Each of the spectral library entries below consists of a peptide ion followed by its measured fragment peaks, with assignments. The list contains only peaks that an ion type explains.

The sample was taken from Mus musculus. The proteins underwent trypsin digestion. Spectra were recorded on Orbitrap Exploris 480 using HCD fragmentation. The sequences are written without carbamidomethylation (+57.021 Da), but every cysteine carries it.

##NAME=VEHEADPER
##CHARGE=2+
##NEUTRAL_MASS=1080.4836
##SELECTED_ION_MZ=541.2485
#m/z	rel_int	ion
110.071	53	immonium H
112.087	3	immonium R-NH3
158.093	2	y1-NH3
175.119	28	y1
201.123	11	a2
229.119	4	b2
239.114	7	int(EH-CO)
249.098	12	int(EH-H2O)
267.108	22	int(EH)
348.165	6	b3-H2O
366.177	17	b3
378.140	3	int(EHE-H2O)
383.204	3	y3-H2O
384.187	7	y3-NH3
396.152	4	int(EHE)
401.214	100	y3
427.193	47	y7^2
453.173	22	int(HEAD)
467.225	2	a4
482.709	10	y8-H2O^2
491.713	6	y8^2
495.222	5	b4
516.239	5	y4
532.249	4	prec-H2O^2
566.258	2	b5
587.277	25	y5
681.284	8	b6
698.312	4	y6-H2O
716.319	44	y6
853.377	18	y7
Assignment confidence: very strong

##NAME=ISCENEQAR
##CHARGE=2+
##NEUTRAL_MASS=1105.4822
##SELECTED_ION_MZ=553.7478
#m/z	rel_int	ion
112.087	3	immonium R-NH3
133.043	23	immonium C(cam)
158.092	3	y1-NH3
173.128	23	a2
175.119	26	y1
201.123	15	b2
220.074	4	int(SC-CO)
229.128	2	y2-NH3
246.156	11	y2
248.070	12	int(SC)
252.135	2	y4^2
262.085	8	int(CE-CO)
290.080	7	int(CE)
343.143	8	b3-H2O
357.189	3	y3-NH3
372.151	2	int(NEQ)
374.214	19	y3
377.110	3	int(SCE)
444.686	8	y7-H2O^2
445.180	5	y7-NH3^2
453.691	10	y7^2
485.248	3	y4-H2O
497.205	2	y8^2
503.257	16	y4
533.163	2	int(CENE)
600.277	8	y5-NH3
617.300	52	y5
728.333	10	y6-H2O
746.341	56	y6
888.360	2	y7-H2O
889.350	5	y7-NH3
906.372	63	y7
975.398	11	y8-H2O
976.382	7	y8-NH3
993.404	100	y8
Assignment confidence: very strong

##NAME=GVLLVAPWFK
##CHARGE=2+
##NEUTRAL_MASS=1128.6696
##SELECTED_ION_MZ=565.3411
#m/z	rel_int	ion
120.081	100	immonium F
129.102	75	a2
130.086	21	y1-NH3
141.102	6	int(AP-CO)
143.118	26	int(VA-CO)
147.112	30	y1
157.097	25	b2
159.092	16	immonium W
169.098	7	int(AP)
171.113	13	int(VA)
185.164	12	int(VL-CO)
199.180	22	int(LL-CO)
213.160	7	int(VL)
227.174	15	int(LL)
256.145	8	int(PW-CO)
268.165	12	int(VAP)
270.181	34	b3
284.139	22	int(PW)
294.181	19	y2
480.259	10	y3
577.313	56	y4
648.350	25	y5
747.419	28	y6
860.498	12	y7
Assignment confidence: very strong